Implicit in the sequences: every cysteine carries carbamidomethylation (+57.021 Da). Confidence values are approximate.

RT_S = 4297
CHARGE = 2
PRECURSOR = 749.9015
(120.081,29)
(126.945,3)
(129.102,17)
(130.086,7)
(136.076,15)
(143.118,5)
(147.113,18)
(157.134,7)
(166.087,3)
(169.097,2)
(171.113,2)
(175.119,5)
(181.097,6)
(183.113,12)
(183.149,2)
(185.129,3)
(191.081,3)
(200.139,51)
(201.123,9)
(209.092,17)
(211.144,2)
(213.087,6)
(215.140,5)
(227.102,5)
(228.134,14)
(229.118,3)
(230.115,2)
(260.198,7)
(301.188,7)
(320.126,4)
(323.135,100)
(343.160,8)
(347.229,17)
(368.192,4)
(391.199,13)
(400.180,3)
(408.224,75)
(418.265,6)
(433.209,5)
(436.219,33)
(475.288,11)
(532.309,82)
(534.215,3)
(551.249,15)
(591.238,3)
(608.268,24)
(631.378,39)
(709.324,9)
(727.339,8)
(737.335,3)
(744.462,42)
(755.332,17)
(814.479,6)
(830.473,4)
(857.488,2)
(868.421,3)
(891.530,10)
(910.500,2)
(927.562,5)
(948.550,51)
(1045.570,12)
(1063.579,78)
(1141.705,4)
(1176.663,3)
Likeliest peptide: [Gln->pyro-Glu]-QPNIDGFLVGGASLK
Estimated probability: 99%
Modifications: cyclisation to pyroglutamate on the N-terminus | Chemical formula: C68H107N17O21 | Mass error: +3.8 ppm | Precursor neutral mass: 1497.788 Da
Peak labels:
  120.081 imm. F
  129.102 y(1)-H2O
  130.086 y(1)-NH3
  147.113 y(1)
  181.097 a(2)
  183.113 internal-SL-H2O
  191.081 b(2)-H2O
  200.139 internal-NI-CO
  201.123 internal-SL
  209.092 b(2)
  228.134 internal-NI
  229.118 internal-ID
  260.198 y(2)
  320.126 internal-DGF
  323.135 b(3)
  343.160 internal-NID
  347.229 y(3)
  400.180 internal-NIDG
  408.224 a(4)
  418.265 y(4)
  433.209 internal-IDGF
  436.219 b(4)
  475.288 y(5)
  532.309 y(6)
  534.215 b(5)-NH3
  551.249 b(5)
  591.238 b(6)-NH3
  608.268 b(6)
  631.378 y(7)
  727.339 a(7)
  744.462 y(8)
  755.332 b(7)
  868.421 b(8)
  891.530 y(9)
  948.550 y(10)
  1045.570 y(11)-H2O
  1063.579 y(11)
  1176.663 y(12)

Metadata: Protein digestion was performed with trypsin. Fragmented by HCD.